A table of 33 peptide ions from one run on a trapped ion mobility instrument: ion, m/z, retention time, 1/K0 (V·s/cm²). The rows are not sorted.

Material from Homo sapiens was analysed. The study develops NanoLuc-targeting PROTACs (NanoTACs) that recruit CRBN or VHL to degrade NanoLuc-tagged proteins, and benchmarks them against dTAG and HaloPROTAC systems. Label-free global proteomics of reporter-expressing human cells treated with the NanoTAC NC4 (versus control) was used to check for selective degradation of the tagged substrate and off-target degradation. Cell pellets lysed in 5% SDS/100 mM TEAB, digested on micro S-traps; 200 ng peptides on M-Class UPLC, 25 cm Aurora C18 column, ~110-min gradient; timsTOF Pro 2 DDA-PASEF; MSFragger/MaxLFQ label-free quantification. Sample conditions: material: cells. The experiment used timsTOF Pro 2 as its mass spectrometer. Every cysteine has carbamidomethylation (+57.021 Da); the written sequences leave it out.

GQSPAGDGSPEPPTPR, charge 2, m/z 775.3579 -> 1/K0 0.943, RT 42.3 min
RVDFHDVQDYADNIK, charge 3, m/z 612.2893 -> 1/K0 0.839, RT 71.2 min
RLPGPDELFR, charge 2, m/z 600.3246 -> 1/K0 0.911, RT 72.8 min
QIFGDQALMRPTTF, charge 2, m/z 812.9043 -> 1/K0 1.038, RT 93.5 min
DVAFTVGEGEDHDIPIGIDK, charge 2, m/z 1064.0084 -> 1/K0 1.219, RT 89.6 min
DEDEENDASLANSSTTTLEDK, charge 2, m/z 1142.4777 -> 1/K0 1.183, RT 64.2 min
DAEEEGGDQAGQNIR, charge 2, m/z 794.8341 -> 1/K0 0.962, RT 38.7 min
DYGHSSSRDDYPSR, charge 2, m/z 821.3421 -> 1/K0 1.004, RT 13.9 min
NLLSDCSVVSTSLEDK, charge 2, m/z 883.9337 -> 1/K0 1.084, RT 83.7 min
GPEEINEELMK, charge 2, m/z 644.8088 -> 1/K0 0.907, RT 62.5 min
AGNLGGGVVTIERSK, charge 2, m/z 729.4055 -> 1/K0 1.031, RT 48.4 min
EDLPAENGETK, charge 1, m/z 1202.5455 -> 1/K0 1.516, RT 37.4 min
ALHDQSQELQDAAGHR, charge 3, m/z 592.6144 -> 1/K0 0.855, RT 39.8 min
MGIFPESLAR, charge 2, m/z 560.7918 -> 1/K0 0.854, RT 83.0 min
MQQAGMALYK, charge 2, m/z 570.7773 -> 1/K0 0.880, RT 50.4 min
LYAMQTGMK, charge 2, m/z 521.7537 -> 1/K0 0.831, RT 49.6 min
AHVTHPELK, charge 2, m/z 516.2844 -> 1/K0 0.832, RT 11.9 min
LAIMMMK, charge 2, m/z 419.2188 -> 1/K0 0.746, RT 68.9 min
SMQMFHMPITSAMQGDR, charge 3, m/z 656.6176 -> 1/K0 0.835, RT 86.8 min
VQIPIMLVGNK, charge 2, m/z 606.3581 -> 1/K0 0.881, RT 89.0 min
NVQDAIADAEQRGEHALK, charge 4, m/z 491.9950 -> 1/K0 0.750, RT 76.1 min
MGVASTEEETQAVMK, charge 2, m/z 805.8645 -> 1/K0 1.017, RT 62.4 min
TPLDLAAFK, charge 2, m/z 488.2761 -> 1/K0 0.813, RT 79.2 min
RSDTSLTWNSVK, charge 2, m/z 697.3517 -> 1/K0 0.960, RT 49.1 min
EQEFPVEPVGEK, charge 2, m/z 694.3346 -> 1/K0 0.933, RT 62.0 min
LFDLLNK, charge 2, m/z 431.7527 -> 1/K0 0.765, RT 72.6 min
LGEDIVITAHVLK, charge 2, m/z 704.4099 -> 1/K0 1.032, RT 77.8 min
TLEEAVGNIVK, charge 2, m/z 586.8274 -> 1/K0 0.886, RT 73.8 min
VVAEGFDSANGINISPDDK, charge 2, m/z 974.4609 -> 1/K0 1.073, RT 78.0 min
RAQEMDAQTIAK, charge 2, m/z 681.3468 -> 1/K0 0.959, RT 35.4 min
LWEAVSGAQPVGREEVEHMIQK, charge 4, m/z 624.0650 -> 1/K0 0.894, RT 82.1 min
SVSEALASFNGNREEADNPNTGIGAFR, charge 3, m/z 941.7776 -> 1/K0 1.069, RT 85.8 min
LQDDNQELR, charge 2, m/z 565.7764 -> 1/K0 0.855, RT 35.8 min